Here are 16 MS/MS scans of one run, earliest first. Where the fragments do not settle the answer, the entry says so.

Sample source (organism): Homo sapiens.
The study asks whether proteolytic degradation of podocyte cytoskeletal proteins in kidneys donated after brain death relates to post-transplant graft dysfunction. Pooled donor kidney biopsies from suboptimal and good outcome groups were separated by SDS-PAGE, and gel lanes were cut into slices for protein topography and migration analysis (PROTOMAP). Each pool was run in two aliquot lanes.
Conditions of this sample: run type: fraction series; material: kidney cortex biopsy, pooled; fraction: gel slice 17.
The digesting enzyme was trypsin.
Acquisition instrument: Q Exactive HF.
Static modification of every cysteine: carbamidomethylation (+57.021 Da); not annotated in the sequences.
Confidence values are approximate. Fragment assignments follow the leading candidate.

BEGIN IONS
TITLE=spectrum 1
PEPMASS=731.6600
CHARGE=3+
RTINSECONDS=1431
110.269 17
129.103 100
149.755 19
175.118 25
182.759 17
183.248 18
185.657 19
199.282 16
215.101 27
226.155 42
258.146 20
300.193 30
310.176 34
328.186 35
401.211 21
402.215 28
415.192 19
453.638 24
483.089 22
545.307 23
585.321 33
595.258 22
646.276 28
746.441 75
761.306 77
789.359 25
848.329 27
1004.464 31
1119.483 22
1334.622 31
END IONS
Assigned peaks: 175.118 [y_1 +R], 545.307 [y_4 +LQE], 789.359 [y_6 +ED], 1004.464 [y_8 +SQ], 1119.483 [y_9 +D], 646.276 [b_6], 761.306 [b_7 +D], 848.329 [b_8 +S], 415.192 [y_3-NH3]
Proposed peptide: TDRGTDDSPKDSQEDLQER via the M+1 peak (0.90)
Bonds covered: 8 of 18
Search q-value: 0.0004
Observed mass: 2191.958 Da (M+1 peak)

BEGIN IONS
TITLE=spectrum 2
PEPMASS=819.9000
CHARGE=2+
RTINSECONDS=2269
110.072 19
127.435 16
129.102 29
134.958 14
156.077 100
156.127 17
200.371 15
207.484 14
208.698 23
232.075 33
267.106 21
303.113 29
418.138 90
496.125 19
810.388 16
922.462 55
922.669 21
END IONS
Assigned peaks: 156.077 [y_1 +H], 922.462 [y_8], 232.075 [b_2 +CA], 303.113 [b_3 +A], 418.138 [b_4 +D], 267.106 [y_2-H2O], 810.388 [parent-H2O^2+], 110.072 [imm(H)]
Proposed peptide: CAADVKAPLEVAQEH via the M+1 peak (0.90)
Bonds covered: 5 of 14
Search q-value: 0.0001
Observed mass: 1637.785 Da (M+1 peak)

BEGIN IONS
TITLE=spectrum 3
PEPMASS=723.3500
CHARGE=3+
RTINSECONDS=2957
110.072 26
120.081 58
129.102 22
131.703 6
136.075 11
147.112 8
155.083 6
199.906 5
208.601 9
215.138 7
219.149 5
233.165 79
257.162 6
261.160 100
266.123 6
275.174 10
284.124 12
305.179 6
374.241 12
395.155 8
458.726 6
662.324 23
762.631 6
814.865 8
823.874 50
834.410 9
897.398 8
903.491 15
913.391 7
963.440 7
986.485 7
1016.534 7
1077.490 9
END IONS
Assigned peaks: 147.112 [y_1 +K], 275.174 [y_2 +Q], 662.324 [y_5 +SYH], 834.410 [y_7 +AT], 963.440 [y_8 +E], 1077.490 [y_9 +N], 823.874 [y_15^2+], 897.398 [y_16^2+ +F], 261.160 [b_2 +LF], 374.241 [b_3 +L], 129.102 [y_1-H2O], 257.162 [y_2-H2O], 814.865 [y_15-H2O^2+], 233.165 [a_2], 266.123 [int HQ], 284.124 [int PGE], 110.072 [imm(H)], 120.081 [imm(F)], 136.075 [imm(Y)]
Proposed peptide: LFLFPGESAQNEATSYHQK via the M+1 peak (0.99)
Bonds covered: 9 of 18
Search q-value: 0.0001
Observed mass: 2167.028 Da (M+1 peak)

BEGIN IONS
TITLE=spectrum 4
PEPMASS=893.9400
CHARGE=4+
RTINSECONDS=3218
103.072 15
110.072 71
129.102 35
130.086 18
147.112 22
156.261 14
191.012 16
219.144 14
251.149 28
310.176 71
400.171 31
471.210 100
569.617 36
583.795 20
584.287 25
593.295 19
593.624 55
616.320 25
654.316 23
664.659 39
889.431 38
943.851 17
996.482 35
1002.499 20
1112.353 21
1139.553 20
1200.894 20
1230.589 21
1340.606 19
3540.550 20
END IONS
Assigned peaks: 147.112 [y_1 +K], 1139.553 [y_9], 251.149 [b_2 +HI], 616.320 [b_5 +DIH], 654.316 [b_11^2+], 569.617 [b_15^3+], 889.431 [b_16^2+ +A], 593.295 [b_16^3+], 996.482 [b_18^2+ +VD], 664.659 [b_18^3+], 129.102 [y_1-H2O], 130.086 [y_1-NH3], 110.072 [imm(H)], 593.624 [b_16^3+ isotope]
Proposed peptide: HIDIHPENTHILDGNAVDLQAECDAFEEKIK via the M+1 peak (0.90)
Bonds covered: 8 of 30
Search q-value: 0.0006
Observed mass: 3571.731 Da (M+1 peak)

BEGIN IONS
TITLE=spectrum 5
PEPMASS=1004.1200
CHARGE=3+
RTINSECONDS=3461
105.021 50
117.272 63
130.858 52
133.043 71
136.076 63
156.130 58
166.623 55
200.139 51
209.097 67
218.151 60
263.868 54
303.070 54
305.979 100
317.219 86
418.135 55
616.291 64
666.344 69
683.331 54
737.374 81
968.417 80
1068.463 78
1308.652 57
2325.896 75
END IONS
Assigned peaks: 218.151 [y_2 +AK], 317.219 [y_3 +V], 666.344 [y_6 +YAD], 737.374 [y_7 +A], 1308.652 [y_12], 1068.463 [b_9], 200.139 [y_2-H2O], 418.135 [int CAAD], 133.043 [imm(C(cam))], 136.076 [imm(Y)]
Proposed peptide: NAYARDEFTNTCAADSEIELAYADVAK via the M+2 peak (0.20); or N(deam)AYARDEFTNTCAADSEIELAYADVAK via the M+1 peak (0.20); or NAYARDEFTN(deam)TCAADSEIELAYADVAK via the M+1 peak (0.15)
The 1 Da shift has two readings: isotope or deamidation.
Observed mass: 3009.338 Da (M+2 peak)

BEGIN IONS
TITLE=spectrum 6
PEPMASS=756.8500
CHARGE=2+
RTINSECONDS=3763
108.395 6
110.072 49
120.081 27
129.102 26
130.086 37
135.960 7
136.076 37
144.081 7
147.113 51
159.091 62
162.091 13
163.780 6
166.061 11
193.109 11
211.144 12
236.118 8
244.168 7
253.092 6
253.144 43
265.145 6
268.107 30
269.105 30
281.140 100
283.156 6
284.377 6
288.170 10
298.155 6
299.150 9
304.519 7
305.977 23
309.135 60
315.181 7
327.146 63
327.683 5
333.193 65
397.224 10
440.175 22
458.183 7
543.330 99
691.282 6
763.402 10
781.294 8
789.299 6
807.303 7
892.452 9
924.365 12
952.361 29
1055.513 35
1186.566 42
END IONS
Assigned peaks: 147.113 [y_1 +K], 333.193 [y_2 +W], 543.330 [y_4 +PL], 763.402 [y_6 +GY], 892.452 [y_7 +E], 1055.513 [y_8 +Y], 1186.566 [y_9 +M], 327.146 [b_2 +(ac)-FH], 458.183 [b_3 +M], 807.303 [b_6 +YEG], 129.102 [y_1-H2O], 130.086 [y_1-NH3], 315.181 [y_2-H2O], 309.135 [b_2-H2O], 440.175 [b_3-H2O], 789.299 [b_6-H2O], 952.361 [b_7-H2O], 162.091 [a_1], 299.150 [a_2], 211.144 [int PL], 269.105 [int HM], 397.224 [int PLW], 110.072 [imm(H)], 120.081 [imm(F)], 136.076 [imm(Y)], 159.091 [imm(W)]
Proposed peptide: (ac)-FHMYEGYPLWK (0.80)
Observed mass: 1511.685 Da

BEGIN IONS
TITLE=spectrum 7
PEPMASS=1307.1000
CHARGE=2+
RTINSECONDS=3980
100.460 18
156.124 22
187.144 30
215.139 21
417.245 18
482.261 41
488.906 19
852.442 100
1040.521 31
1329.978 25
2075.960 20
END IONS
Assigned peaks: 482.261 [y_4], 852.442 [y_8], 1040.521 [y_10 +TS], 215.139 [b_2 +TI], 187.144 [a_2]
Proposed peptide: TIEDFESMN(deam)TYLQTSPSSVFTSK (0.30); or TIEDFESMNTYLQTSPSSVFTSK via the M+1 peak (0.15); or TIEDFESMNTYLQ(deam)TSPSSVFTSK (0.10)
The 1 Da shift has two readings: isotope or deamidation.
Observed mass: 2612.185 Da

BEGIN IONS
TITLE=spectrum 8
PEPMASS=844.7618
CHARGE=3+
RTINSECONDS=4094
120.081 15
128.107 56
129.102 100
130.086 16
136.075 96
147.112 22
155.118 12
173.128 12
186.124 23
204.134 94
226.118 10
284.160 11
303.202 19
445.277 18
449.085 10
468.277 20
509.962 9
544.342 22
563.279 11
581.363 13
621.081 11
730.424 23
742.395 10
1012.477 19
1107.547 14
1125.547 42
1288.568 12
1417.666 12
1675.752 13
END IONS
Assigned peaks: 147.112 [y_1 +K], 204.134 [y_2 +G], 303.202 [y_3 +V], 445.277 [y_5 +AA], 544.342 [y_6 +V], 730.424 [y_7 +W], 284.160 [b_2 +(ac)-LQ], 1012.477 [b_8], 1125.547 [b_9 +L], 563.279 [b_9^2+], 1417.666 [b_11 +YE], 129.102 [y_1-H2O], 130.086 [y_1-NH3], 186.124 [y_2-H2O], 1107.547 [b_9-H2O], 128.107 [a_1], 136.075 [imm(Y)]
Proposed peptide: (ac)-LQDNVREDLYEAADKWVAAVGK (0.40)
Observed mass: 2531.264 Da

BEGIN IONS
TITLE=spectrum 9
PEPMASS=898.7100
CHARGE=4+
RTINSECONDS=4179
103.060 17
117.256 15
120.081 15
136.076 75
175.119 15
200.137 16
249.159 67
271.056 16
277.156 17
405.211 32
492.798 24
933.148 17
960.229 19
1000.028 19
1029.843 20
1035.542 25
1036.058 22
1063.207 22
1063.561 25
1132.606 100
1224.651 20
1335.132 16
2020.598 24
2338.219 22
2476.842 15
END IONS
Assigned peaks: 175.119 [y_1 +R], 492.798 [y_9^2+], 1000.028 [y_19^2+], 1035.542 [y_20^2+ +A], 1132.606 [y_22^2+ +GH], 1224.651 [y_24^2+ +AI], 1029.843 [y_29^3+], 277.156 [b_2 +LY], 405.211 [b_3 +Q], 249.159 [a_2], 136.076 [imm(Y)]
Proposed peptide: LYQVEYAM(ox)EAIGHAGTCLGILANDGVLLAAERR via the M+1 peak (0.90)
Bonds covered: 9 of 32
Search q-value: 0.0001
Observed mass: 3590.811 Da (M+1 peak)

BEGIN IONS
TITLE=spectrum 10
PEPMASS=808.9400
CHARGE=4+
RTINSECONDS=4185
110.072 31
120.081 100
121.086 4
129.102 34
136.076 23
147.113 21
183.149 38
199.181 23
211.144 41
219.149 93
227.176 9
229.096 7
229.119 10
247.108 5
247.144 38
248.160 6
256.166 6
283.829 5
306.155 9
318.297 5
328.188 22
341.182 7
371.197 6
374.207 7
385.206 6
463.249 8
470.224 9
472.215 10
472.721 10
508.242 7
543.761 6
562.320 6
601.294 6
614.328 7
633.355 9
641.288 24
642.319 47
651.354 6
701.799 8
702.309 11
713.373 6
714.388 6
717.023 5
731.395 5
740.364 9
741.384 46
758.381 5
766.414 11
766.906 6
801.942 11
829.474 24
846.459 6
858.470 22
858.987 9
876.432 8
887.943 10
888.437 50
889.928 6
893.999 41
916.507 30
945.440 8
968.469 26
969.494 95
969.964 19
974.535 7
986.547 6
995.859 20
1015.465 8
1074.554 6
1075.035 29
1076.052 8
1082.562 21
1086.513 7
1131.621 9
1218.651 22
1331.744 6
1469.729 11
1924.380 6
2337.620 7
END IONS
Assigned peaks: 147.113 [y_1 +K], 248.160 [y_2 +T], 463.249 [y_4 +QS], 562.320 [y_5 +V], 633.355 [y_6 +A], 829.474 [y_8 +PV], 916.507 [y_9 +S], 1131.621 [y_11 +SK], 1218.651 [y_12 +S], 1331.744 [y_13 +I], 766.414 [y_15^2+ +AE], 801.942 [y_16^2+ +A], 858.470 [y_17^2+ +L], 893.999 [y_18^2+ +A], 995.859 [y_29^3+], 247.144 [b_2 +VF], 129.102 [y_1-H2O], 945.440 [b_8-NH3], 219.149 [a_2], 256.166 [int AAL], 341.182 [int PDK], 385.206 [int LAAE], 470.224 [int PDKE], 120.081 [imm(F)], 121.086 [imm(F) isotope]
Proposed peptide: VFPDKEVM(ox)LDAALALAAEISSKSPVAVQSTK via the M+1 peak (0.98)
Bonds covered: 15 of 30
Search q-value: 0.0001
Observed mass: 3231.731 Da (M+1 peak)

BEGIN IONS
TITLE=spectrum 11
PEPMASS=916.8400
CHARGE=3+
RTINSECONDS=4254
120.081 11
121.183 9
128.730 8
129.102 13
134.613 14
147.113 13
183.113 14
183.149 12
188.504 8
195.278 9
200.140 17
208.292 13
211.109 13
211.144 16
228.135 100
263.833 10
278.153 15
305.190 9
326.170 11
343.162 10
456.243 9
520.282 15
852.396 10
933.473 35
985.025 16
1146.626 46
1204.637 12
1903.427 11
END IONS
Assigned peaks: 147.113 [y_1 +K], 278.153 [y_2 +M], 520.282 [y_4 +EL], 933.473 [y_8], 985.025 [y_17^2+], 1146.626 [y_20^2+ +PLI], 228.135 [b_2 +LN], 456.243 [b_4 +LD], 129.102 [y_1-H2O], 211.109 [b_2-NH3], 200.140 [a_2], 183.149 [int PL-CO], 211.144 [int PL], 326.170 [int LDP], 343.162 [int NLD]
Proposed peptide: LNLDPLITHTLNLDKINEAVELMK via the M+1 peak (0.90)
Bonds covered: 7 of 23
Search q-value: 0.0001
Observed mass: 2747.498 Da (M+1 peak)

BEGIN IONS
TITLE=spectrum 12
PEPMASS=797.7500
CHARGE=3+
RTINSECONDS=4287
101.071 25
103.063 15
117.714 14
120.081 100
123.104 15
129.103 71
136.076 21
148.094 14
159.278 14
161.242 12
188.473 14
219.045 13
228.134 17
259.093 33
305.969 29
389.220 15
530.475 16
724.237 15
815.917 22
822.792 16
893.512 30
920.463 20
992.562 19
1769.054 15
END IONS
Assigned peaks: 893.512 [y_8], 992.562 [y_9 +V], 815.917 [y_15^2+], 259.093 [b_2 +EE], 129.103 [y_1-H2O], 389.220 [int LFQ], 101.071 [imm(Q)], 120.081 [imm(F)], 136.076 [imm(Y)]
Proposed peptide: EELFQLFGYGDVVFVSKDVAK via the M+1 peak (0.60)
Observed mass: 2390.228 Da (M+1 peak)

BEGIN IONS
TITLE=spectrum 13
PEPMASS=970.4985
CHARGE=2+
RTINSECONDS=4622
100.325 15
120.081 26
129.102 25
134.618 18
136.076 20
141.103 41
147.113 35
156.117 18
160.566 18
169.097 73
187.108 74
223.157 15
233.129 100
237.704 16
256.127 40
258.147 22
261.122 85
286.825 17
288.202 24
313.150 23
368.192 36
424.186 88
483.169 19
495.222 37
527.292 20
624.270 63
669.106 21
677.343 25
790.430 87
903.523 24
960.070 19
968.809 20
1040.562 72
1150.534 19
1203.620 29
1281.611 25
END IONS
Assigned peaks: 147.113 [y_1 +K], 677.343 [y_6], 790.430 [y_7 +I], 903.523 [y_8 +I], 1040.562 [y_9 +H], 1203.620 [y_10 +Y], 261.122 [b_2 +(ac)-AF], 424.186 [b_3 +Y], 495.222 [b_4 +A], 624.270 [b_5 +E], 129.102 [y_1-H2O], 258.147 [y_2-H2O], 233.129 [a_2], 527.292 [int LYHI], 120.081 [imm(F)], 136.076 [imm(Y)]
Proposed peptide: (ac)-AFYAELYHIISSNLEK (0.90)
Bonds covered: 10 of 15
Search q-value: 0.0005
Observed mass: 1938.982 Da

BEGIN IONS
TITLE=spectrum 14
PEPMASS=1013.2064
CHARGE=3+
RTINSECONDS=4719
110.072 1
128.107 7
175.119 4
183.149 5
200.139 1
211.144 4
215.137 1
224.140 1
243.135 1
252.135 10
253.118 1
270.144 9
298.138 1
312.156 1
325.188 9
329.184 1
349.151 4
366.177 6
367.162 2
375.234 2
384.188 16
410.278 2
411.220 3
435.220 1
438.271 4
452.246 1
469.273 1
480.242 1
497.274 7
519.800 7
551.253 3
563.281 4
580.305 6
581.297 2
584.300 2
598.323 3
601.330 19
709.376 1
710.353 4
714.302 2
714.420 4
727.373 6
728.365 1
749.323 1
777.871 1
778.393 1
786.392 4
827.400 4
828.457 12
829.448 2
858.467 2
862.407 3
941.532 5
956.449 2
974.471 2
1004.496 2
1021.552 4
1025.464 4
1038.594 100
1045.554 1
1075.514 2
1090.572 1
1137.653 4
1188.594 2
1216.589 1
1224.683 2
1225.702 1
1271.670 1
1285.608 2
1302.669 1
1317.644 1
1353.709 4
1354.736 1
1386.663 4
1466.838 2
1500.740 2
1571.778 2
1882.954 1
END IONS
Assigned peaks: 175.119 [y_1 +R], 375.234 [y_3 +SL], 601.330 [y_5 +PE], 714.420 [y_6 +L], 828.457 [y_7 +N], 941.532 [y_8 +L], 1038.594 [y_9 +P], 519.800 [y_9^2+], 1137.653 [y_10 +V], 1224.683 [y_11 +S], 1466.838 [y_13 +LE], 1090.572 [y_19^2+], 270.144 [b_2 +(ac)-LN], 384.188 [b_3 +N], 497.274 [b_4 +L], 598.323 [b_5 +T], 858.467 [b_7 +FL], 1021.552 [b_8 +Y], 1500.740 [b_12], 1571.778 [b_13 +A], 786.392 [b_13^2+], 584.300 [y_5-NH3], 252.135 [b_2-H2O], 253.118 [b_2-NH3], 366.177 [b_3-H2O], 367.162 [b_3-NH3], 480.242 [b_4-NH3], 580.305 [b_5-H2O], 581.297 [b_5-NH3], 727.373 [b_6-H2O], 728.365 [b_6-NH3], 1004.496 [b_8-NH3], 777.871 [b_13-NH3^2+], 1882.954 [b_16-H2O], 128.107 [a_1], 469.273 [a_4], 183.149 [int PL-CO], 211.144 [int PL], 215.137 [int LT], 243.135 [int LE], 325.188 [int PLN], 329.184 [int NLT], 438.271 [int PLNL], 110.072 [imm(H)]
Proposed peptide: (ac)-LNNLTFLYLDHNALESVPLNLPESLR (0.80)
Observed mass: 3036.597 Da

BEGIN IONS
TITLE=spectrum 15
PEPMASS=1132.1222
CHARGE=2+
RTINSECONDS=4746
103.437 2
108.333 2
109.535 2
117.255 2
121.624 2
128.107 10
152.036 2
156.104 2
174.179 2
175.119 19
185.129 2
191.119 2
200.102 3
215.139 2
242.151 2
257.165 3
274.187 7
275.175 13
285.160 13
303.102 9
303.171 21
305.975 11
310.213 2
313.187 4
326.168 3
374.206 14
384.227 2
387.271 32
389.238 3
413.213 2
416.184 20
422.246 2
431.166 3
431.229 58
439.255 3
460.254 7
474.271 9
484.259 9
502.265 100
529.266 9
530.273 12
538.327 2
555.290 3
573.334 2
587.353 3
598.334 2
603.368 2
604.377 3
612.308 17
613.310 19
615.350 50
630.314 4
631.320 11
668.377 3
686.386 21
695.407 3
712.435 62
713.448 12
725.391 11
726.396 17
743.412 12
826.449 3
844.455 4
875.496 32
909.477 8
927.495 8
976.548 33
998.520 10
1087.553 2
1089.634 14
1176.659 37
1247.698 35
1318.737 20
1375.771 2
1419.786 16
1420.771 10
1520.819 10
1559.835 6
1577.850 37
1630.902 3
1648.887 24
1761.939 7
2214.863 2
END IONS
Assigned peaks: 175.119 [y_1 +R], 274.187 [y_2 +V], 387.271 [y_3 +L], 712.435 [y_6 +PLD], 875.496 [y_7 +Y], 976.548 [y_8 +T], 1089.634 [y_9 +L], 1176.659 [y_10 +S], 1247.698 [y_11 +A], 1318.737 [y_12 +A], 1419.786 [y_13 +T], 1520.819 [y_14 +T], 1577.850 [y_15 +G], 156.104 [b_1 +(ac)-L], 303.171 [b_2 +F], 374.206 [b_3 +A], 431.229 [b_4 +G], 502.265 [b_5 +A], 615.350 [b_6 +L], 686.386 [b_7 +A], 743.412 [b_8 +G], 844.455 [b_9 +T], 1761.939 [b_18], 257.165 [y_2-NH3], 695.407 [y_6-NH3], 1559.835 [y_15-H2O], 285.160 [b_2-H2O], 413.213 [b_4-H2O], 484.259 [b_5-H2O], 668.377 [b_7-H2O], 725.391 [b_8-H2O], 826.449 [b_9-H2O], 927.495 [b_10-H2O], 998.520 [b_11-H2O], 128.107 [a_1], 275.175 [a_2], 474.271 [a_5], 587.353 [a_6], 185.129 [int AL], 200.102 [int AGA], 215.139 [int LT], 242.151 [int GAL], 313.187 [int AGAL], 439.255 [int PLDL], 538.327 [int PLDLV]
Proposed peptide: (ac)-LFAGALAGTTAASLTYPLDLVR (0.90)
Bonds covered: 20 of 21
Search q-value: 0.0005
Observed mass: 2262.230 Da

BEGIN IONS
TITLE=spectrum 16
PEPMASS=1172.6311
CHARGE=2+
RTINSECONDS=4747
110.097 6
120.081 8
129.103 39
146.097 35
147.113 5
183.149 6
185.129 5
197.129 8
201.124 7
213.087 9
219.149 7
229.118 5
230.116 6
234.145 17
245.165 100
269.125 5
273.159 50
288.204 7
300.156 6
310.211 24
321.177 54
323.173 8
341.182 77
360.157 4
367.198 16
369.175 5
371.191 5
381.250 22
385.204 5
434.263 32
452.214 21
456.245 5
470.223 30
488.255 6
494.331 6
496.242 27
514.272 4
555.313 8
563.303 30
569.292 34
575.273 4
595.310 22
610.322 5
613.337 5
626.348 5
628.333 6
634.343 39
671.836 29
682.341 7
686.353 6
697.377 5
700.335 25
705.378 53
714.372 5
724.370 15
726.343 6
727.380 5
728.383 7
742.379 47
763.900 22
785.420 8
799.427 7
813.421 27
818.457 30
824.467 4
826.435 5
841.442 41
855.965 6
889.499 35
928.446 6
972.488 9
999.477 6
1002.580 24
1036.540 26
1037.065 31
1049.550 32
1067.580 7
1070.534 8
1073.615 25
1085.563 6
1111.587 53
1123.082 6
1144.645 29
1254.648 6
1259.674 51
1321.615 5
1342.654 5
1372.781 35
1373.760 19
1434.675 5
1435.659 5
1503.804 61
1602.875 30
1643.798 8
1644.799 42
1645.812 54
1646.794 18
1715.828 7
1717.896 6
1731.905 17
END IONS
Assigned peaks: 147.113 [y_1 +K], 234.145 [y_2 +S], 321.177 [y_3 +S], 434.263 [y_4 +I], 563.303 [y_5 +E], 634.343 [y_6 +A], 705.378 [y_7 +A], 818.457 [y_8 +L], 889.499 [y_9 +A], 1002.580 [y_10 +L], 1073.615 [y_11 +A], 1144.645 [y_12 +A], 1259.674 [y_13 +D], 1372.781 [y_14 +L], 1503.804 [y_15 +M], 1602.875 [y_16 +V], 1731.905 [y_17 +E], 1036.540 [y_20^2+ +PDK], 273.159 [b_2 +(+26)-VF], 613.337 [b_5 +PDK], 742.379 [b_6 +E], 841.442 [b_7 +V], 972.488 [b_8 +M], 1085.563 [b_9 +L], 1342.654 [b_12 +DAA], 671.836 [b_12^2+], 728.383 [b_13^2+ +L], 763.900 [b_14^2+ +A], 855.965 [b_16^2+ +LA], 129.103 [y_1-H2O], 724.370 [b_6-H2O], 1067.580 [b_9-H2O], 245.165 [a_2], 185.129 [int AL], 201.124 [int IS], 213.087 [int PD], 229.118 [int EV], 300.156 [int LDA], 341.182 [int PDK], 360.157 [int FPD], 371.191 [int LDAA], 470.223 [int PDKE], 488.255 [int KEVM], 569.292 [int PDKEV], 700.335 [int PDKEVM], 120.081 [imm(F)]
Proposed peptide: (+26)-VFPDKEVMLDAALALAAEISSK (0.80)
Observed mass: 2343.248 Da